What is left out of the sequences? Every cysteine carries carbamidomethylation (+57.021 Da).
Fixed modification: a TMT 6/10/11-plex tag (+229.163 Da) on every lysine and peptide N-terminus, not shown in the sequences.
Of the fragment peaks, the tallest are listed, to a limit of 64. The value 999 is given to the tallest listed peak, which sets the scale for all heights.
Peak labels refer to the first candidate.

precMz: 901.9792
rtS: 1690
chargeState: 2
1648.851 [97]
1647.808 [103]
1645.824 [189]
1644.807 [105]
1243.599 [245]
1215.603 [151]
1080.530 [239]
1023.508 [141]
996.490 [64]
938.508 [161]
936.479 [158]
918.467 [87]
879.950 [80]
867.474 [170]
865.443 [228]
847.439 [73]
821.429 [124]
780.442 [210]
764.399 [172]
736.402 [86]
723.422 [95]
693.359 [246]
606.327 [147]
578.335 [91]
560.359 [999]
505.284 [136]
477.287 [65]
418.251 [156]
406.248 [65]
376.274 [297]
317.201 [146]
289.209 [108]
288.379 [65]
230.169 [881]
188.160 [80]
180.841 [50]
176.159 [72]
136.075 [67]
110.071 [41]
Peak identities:
y1	376.274
y3	560.359
y4	723.422
y5	780.442
y6	867.474
y7	938.508
b1	317.201
b2	418.251
b3	505.284
b4	606.327
b5	693.359
b6	764.399
b7	865.443
b8	936.479
b9	1023.508
b10	1080.530
b11	1243.599
b7-H2O	847.439
b8-H2O	918.467
a1	289.209
a3	477.287
a4	578.335
a6	736.402
a11	1215.603
immonium Y	136.075
intact tag	230.169
Leading candidate: STSTSATASGYPSK
Reliability: secure, 99%
Formula: C71[13C]8H129N17[15N]2O28
Precursor mass error: -1.4 ppm
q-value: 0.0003
Species: Mus musculus
Precursor neutral mass: 1801.944 Da
Residues whose order the peaks leave open: P12-S13

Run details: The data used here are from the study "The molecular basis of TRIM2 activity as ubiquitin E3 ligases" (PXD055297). Species in the dataset: Homo sapiens and Mus musculus. The sample: method: TMT isobaric labelling, high pH reversed-phase fractionation, nanoLC-MS/MS DDA; fraction: fraction 10. The proteins underwent trypsin digestion. The peptide ions were fragmented by HCD.